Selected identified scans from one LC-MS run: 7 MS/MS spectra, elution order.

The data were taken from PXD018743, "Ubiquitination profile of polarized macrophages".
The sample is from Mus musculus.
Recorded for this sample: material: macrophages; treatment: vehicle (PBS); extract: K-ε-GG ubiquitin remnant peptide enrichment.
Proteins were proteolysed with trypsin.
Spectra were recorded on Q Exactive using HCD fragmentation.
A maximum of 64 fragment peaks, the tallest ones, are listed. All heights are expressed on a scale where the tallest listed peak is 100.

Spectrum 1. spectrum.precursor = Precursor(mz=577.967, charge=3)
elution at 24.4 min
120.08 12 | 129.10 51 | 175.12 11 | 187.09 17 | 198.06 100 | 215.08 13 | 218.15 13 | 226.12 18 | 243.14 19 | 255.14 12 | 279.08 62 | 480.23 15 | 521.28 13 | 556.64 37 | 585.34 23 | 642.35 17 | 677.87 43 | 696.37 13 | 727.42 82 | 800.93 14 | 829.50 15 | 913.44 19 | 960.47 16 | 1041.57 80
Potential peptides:
  MM(ox)VANKPDK(gg)IQQAK | 85%
  M(ox)MVANKPDK(gg)IQQAK | 10%
The site of the modification is ambiguous.
Explained peaks (best match): [(129.10, "y1-H2O"), (215.08, "b2-CH4SO"), (218.15, "y2"), (243.14, "internal NK"), (279.08, "b2"), (521.28, "y8^2"), (556.64, "p-CH4SO^3"), (585.34, "y9^2"), (642.35, "y10^2"), (677.87, "y11^2"), (696.37, "internal PDK(gg)IQ"), (727.42, "y12^2"), (800.93, "y13^2"), (829.50, "y6"), (1041.57, "y8")]

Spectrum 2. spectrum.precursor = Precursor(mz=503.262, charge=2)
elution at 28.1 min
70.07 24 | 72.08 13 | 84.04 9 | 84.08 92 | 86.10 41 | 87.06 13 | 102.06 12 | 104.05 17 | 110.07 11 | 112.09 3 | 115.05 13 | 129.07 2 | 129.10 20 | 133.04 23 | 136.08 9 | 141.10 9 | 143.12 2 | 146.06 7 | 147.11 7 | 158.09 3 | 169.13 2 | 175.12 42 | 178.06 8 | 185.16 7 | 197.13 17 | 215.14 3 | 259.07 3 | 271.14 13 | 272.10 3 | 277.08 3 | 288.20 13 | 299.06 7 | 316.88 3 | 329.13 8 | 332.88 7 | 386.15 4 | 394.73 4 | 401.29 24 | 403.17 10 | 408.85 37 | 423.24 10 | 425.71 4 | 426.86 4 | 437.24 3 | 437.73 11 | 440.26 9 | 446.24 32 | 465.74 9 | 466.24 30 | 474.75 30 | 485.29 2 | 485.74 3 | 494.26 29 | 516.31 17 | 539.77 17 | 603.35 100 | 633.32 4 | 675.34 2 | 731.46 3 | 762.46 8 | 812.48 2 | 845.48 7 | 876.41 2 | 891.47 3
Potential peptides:
  C(cam)K(gg)SDLLR | 99%
Explained peaks: [(86.10, "Imm-L/I"), (112.09, "Imm-R-NH3"), (133.04, "a1"), (158.09, "y1-NH3"), (175.12, "y1"), (288.20, "y2"), (386.15, "b2-NH3"), (401.29, "y3"), (403.17, "b2"), (423.24, "y6^2"), (494.26, "p-H2O^2"), (516.31, "y4"), (603.35, "y5"), (845.48, "y6")]

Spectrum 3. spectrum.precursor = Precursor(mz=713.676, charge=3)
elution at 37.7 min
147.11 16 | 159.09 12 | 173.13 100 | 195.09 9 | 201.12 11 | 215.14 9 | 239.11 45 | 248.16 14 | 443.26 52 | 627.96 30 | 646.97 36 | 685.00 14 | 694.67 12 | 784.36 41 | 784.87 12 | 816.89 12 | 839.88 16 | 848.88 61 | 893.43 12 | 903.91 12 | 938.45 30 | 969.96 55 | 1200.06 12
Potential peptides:
  SLK(gg)ELQEM(ox)DKDDESLTK | 90%
Explained peaks: [(147.11, "y1"), (173.13, "a2"), (201.12, "b2"), (215.14, "internal LT"), (248.16, "y2"), (443.26, "b3"), (646.97, "y15^3"), (784.36, "y13^2"), (816.89, "y14-CH4SO^2"), (839.88, "y14-H2O^2"), (848.88, "y14^2"), (969.96, "y15^2")]

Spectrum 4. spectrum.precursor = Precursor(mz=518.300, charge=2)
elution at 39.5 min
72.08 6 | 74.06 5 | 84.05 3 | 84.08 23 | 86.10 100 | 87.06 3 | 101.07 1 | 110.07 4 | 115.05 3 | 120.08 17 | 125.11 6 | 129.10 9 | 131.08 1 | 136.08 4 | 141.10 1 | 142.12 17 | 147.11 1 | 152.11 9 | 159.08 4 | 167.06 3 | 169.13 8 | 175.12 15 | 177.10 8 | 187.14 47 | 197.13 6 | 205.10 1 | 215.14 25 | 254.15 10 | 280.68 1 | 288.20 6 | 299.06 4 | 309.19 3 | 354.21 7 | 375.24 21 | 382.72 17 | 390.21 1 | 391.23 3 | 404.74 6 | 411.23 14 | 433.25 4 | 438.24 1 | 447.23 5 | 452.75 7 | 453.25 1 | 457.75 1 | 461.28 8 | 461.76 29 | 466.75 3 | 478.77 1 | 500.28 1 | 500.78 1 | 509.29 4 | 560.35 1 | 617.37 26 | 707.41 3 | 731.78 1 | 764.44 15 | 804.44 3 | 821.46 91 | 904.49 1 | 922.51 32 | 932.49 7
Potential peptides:
  LTGFK(gg)SLR | 99%
Explained peaks: [(74.06, "Imm-T"), (86.10, "Imm-L/I"), (120.08, "Imm-F"), (131.08, "internal TG-CO"), (159.08, "internal TG"), (175.12, "y1"), (177.10, "internal GF-CO"), (187.14, "a2"), (197.13, "b2-H2O"), (205.10, "internal GF"), (215.14, "b2"), (254.15, "b3-H2O"), (288.20, "y2"), (309.19, "y4^2"), (375.24, "y3"), (382.72, "y5^2"), (390.21, "internal FK(gg)"), (411.23, "y6^2"), (447.23, "internal GFK(gg)"), (452.75, "y7-H2O^2"), (453.25, "y7-NH3^2"), (461.76, "y7^2"), (509.29, "p-H2O^2"), (617.37, "y4"), (764.44, "y5"), (804.44, "y6-NH3"), (821.46, "y6"), (904.49, "y7-H2O"), (922.51, "y7")]

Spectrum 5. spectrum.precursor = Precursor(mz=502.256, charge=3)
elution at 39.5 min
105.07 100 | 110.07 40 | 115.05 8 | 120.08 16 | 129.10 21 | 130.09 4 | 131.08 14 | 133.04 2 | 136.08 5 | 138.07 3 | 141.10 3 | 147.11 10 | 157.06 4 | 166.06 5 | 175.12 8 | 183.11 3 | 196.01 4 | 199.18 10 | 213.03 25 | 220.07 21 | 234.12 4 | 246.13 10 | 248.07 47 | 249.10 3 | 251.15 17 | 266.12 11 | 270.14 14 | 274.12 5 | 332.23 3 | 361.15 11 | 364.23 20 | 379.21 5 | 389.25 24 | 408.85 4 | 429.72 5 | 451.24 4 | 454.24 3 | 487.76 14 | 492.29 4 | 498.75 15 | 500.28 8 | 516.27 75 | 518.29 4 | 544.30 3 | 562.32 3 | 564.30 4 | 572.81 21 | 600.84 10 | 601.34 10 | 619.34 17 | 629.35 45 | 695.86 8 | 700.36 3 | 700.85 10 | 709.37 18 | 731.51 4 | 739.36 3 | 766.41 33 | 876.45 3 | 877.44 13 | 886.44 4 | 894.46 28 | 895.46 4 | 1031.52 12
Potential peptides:
  SC(cam)LLHQFTEK(gg)K | 99%
Explained peaks: [(110.07, "Imm-H"), (120.08, "Imm-F"), (129.10, "y1-H2O"), (130.09, "y1-NH3"), (133.04, "Imm-C(cam)"), (147.11, "y1"), (220.07, "a2"), (246.13, "internal C(cam)L-CO"), (248.07, "b2"), (251.15, "internal LH"), (266.12, "internal HQ"), (274.12, "internal C(cam)L"), (361.15, "b3"), (364.23, "internal LLH"), (379.21, "internal LHQ"), (389.25, "y2"), (492.29, "internal LLHQ"), (500.28, "y3-H2O"), (516.27, "y7^2"), (518.29, "y3"), (564.30, "y8-NH3^2"), (572.81, "y8^2"), (601.34, "y4-H2O"), (619.34, "y4"), (629.35, "y9^2"), (700.36, "y10-H2O^2"), (700.85, "y10-NH3^2"), (709.37, "y10^2"), (739.36, "b6"), (766.41, "y5"), (876.45, "y6-H2O"), (877.44, "y6-NH3"), (894.46, "y6"), (1031.52, "y7")]

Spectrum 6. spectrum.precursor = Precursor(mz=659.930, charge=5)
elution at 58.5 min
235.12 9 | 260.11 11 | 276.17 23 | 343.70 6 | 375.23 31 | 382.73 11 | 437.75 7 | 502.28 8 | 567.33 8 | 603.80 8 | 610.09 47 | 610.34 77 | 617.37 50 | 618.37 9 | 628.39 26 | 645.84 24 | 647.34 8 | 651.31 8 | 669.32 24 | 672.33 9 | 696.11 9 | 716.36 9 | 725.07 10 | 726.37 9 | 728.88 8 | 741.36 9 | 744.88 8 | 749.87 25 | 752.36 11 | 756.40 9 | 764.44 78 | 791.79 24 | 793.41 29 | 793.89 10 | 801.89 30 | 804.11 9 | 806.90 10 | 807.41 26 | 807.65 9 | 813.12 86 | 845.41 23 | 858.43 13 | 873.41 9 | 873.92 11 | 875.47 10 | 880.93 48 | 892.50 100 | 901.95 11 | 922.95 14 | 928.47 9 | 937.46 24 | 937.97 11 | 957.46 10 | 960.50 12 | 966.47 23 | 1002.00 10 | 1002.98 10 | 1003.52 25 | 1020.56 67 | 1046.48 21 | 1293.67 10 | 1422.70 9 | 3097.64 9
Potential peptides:
  ASVC(cam)PHEGVPRPSGSLELEC(cam)LQQFK(gg)VTR | 90%
Explained peaks: [(235.12, "internal PH"), (260.11, "internal VC(cam)"), (276.17, "y2"), (375.23, "y3"), (382.73, "y5^2"), (437.75, "y6-H2O^2"), (502.28, "y7-NH3^2"), (567.33, "y8^2"), (617.37, "y4"), (647.34, "y9^2"), (764.44, "y5"), (807.41, "b16-H2O^2"), (875.47, "y6-NH3"), (880.93, "b17^2"), (892.50, "y6"), (928.47, "b18-H2O^2"), (937.46, "b18^2"), (1002.00, "b19^2"), (1003.52, "y7-NH3"), (1020.56, "y7"), (1293.67, "y9"), (1422.70, "y10")]

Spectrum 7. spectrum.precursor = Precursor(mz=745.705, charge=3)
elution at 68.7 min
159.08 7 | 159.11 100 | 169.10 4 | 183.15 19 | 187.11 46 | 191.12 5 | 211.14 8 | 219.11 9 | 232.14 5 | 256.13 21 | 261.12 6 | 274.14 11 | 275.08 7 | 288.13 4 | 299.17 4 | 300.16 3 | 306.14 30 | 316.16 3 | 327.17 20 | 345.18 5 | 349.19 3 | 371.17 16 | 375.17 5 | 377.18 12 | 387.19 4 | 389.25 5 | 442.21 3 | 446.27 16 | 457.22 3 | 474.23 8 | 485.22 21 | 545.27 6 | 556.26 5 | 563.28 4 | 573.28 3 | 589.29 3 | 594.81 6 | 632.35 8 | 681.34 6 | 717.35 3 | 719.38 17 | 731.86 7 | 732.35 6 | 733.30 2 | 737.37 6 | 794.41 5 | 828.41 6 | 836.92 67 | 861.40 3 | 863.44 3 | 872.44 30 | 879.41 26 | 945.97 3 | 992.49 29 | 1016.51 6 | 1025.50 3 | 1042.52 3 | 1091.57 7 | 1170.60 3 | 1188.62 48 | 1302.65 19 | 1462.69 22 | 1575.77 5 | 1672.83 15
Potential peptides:
  SVSAFAPIC(cam)NPVLC(cam)SWGK(gg)K | 99%
Explained peaks: [(159.08, "internal SA"), (159.11, "a2"), (169.10, "b2-H2O"), (183.15, "internal PI-CO"), (187.11, "b2"), (191.12, "internal AF-CO"), (211.14, "internal PI"), (219.11, "internal AF"), (256.13, "b3-H2O"), (274.14, "b3"), (275.08, "internal C(cam)N"), (288.13, "internal SAF-H2O"), (300.16, "internal GK(gg)"), (306.14, "internal SAF"), (316.16, "internal FAP"), (327.17, "b4-H2O"), (345.18, "b4"), (371.17, "internal PIC(cam)"), (377.18, "internal SAFA"), (389.25, "y2"), (442.21, "internal APIC(cam)"), (446.27, "y3"), (474.23, "b5-H2O"), (485.22, "internal PIC(cam)N"), (545.27, "b6-H2O"), (563.28, "b6"), (594.81, "y9^2"), (632.35, "y4"), (681.34, "internal PIC(cam)NPV"), (719.38, "y5"), (828.41, "y13-NH3^2"), (836.92, "y13^2"), (861.40, "y6-H2O"), (872.44, "y14^2"), (879.41, "y6"), (945.97, "y15^2"), (992.49, "y7"), (1091.57, "y8"), (1170.60, "y9-H2O"), (1188.62, "y9"), (1302.65, "y10"), (1462.69, "y11"), (1575.77, "y12"), (1672.83, "y13")]